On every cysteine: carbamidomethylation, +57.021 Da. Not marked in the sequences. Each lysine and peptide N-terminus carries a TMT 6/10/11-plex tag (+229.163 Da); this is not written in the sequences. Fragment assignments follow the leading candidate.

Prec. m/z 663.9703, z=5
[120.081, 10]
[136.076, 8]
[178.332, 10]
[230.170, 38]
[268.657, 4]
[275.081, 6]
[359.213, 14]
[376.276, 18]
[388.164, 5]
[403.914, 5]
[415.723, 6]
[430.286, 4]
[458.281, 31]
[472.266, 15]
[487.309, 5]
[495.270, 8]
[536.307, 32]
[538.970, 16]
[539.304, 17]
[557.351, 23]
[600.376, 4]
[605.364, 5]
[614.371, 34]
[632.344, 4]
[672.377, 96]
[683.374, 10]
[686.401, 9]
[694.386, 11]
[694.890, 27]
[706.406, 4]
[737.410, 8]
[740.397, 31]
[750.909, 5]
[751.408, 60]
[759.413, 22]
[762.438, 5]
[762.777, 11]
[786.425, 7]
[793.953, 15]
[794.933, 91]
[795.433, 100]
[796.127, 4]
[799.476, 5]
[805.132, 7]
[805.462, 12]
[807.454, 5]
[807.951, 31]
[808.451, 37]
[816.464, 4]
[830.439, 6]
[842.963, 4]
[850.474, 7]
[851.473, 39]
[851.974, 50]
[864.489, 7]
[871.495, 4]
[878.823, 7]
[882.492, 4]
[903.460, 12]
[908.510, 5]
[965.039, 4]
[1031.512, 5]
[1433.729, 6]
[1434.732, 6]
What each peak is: y1 at 376.28, y2 at 536.31, y2^2 at 268.66, y3 at 683.37, y4 at 740.40, y5 at 903.46, y6 at 1031.51, y7^2 at 694.89, y8^2 at 759.41, y9^2 at 794.93, y10^2 at 851.47, y12^2 at 965.04, b1 at 359.21, b2 at 458.28, b3 at 557.35, b4 at 672.38, b7^2 at 614.37, b8^2 at 694.39, b9^2 at 751.41, b10^2 at 807.95, b11^2 at 864.49, b14^3 at 762.44, b15^3 at 805.13, y9-17^2 at 786.43, y10-17^2 at 842.96, b7-18^2 at 605.36, a2 at 430.29, internal-CN at 275.08, internal-CNL at 388.16, internal-EK at 487.31, internal-KCN at 632.34, internal-AEKQ at 686.40, internal-KQYG at 706.41, internal-PTKCN at 830.44, Imm-F at 120.08, Imm-Y at 136.08, whole tag at 230.17, b14^3 isotope at 762.78, y9^2 isotope at 795.43, b15^3 isotope at 805.46, b10^2 isotope at 808.45, y10^2 isotope at 851.97
Sequence: EVVDPTKCNLLAEKQYGFCK (secure)
Mods: only the fixed ones | Monoisotopic mass: 3314.8178 Da | Mass error: -0.8 ppm | Cleavages seen: 17 of 19 | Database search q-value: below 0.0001 | Protein: Alpha-2-HS-glycoprotein (AHSG, P12763)

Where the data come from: Sampled organism(s): Homo sapiens. Recorded for this sample: material: cultured cells. The digesting enzyme was trypsin. Spectra were recorded on Orbitrap Fusion Lumos using HCD fragmentation.